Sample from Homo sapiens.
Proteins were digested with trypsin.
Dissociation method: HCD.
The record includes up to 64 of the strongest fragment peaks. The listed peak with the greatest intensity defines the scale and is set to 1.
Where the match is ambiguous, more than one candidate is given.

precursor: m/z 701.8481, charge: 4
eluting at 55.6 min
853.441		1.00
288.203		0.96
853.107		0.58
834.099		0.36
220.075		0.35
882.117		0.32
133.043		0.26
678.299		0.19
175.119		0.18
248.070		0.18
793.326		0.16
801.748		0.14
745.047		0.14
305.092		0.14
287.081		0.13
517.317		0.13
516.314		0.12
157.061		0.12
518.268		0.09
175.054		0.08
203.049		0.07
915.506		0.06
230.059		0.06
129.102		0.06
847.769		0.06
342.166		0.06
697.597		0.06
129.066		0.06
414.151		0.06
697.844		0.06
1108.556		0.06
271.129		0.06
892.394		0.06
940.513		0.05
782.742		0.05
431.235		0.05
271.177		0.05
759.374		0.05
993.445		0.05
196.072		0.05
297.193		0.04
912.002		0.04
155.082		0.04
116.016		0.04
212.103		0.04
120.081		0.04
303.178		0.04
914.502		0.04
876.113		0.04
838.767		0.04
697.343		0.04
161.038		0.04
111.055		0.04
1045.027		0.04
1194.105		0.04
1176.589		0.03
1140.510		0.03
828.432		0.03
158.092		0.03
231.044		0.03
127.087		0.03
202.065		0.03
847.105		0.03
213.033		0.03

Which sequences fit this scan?
C[+57.0215]SGPGLGAGVRARVPQTFTVDC[+57.0215]SQAGR
Probability: 99%
Also possible: n/a

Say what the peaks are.
120.081,imm(F)
127.087,int GP-CO
129.066,int GA
133.043,a1+
155.082,int GP
158.092,y1-NH3+
175.119,y1+
212.103,int GPG
220.075,a2+
230.059,b2-H2O+
248.070,b2+
287.081,b3-H2O+
303.178,y3+
305.092,b3+
431.235,y4+
518.268,y5+
678.299,y6+
697.343,precursor-H2O++++
697.597,precursor-NH3++++
697.844,precursor-NH3++++ iso1
745.047,y21+++
782.742,y22+++
793.326,y7+
801.748,y23+++
834.099,y24+++
853.107,y25+++
853.441,y25+++ iso1
882.117,y26+++
892.394,y8+
993.445,y9+
1108.556,y21-NH3++
1140.510,y10+